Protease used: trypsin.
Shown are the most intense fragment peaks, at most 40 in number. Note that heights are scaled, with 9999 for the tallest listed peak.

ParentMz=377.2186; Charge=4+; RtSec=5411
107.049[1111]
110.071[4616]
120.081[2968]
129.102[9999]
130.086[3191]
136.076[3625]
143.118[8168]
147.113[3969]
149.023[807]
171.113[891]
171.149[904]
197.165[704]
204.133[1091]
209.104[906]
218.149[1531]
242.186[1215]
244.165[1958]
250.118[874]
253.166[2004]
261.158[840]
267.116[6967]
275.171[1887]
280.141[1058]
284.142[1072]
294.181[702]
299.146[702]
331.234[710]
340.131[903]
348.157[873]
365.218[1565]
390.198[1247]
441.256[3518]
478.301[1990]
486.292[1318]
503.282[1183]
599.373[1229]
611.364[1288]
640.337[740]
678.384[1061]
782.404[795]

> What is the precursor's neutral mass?
Applying (m/z − 1.00728) × 4 yields 1504.845 Da.

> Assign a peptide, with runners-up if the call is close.
(+57.02)-IRNIGIAAHIDAGK
Confidence: 0.85

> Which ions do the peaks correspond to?
immonium H 110.07 | y1-H2O 129.10 | y1-NH3 130.09 | a1 143.12 | y1 147.11 | b1 171.11 | y2 204.13 | y3 275.17 | internal AAH 280.14 | y4 390.20 | b3 441.26 | y5 503.28 | b5 611.36 | y6 640.34 | y8 782.40

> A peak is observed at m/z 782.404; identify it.
m/z 782.404, ion y8, the last 8 residues (AAHIDAGK), charge 1+.

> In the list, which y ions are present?
y1, y2, y3, y4, y5, y6 and y8.

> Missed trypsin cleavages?
Yes, 1: after R2.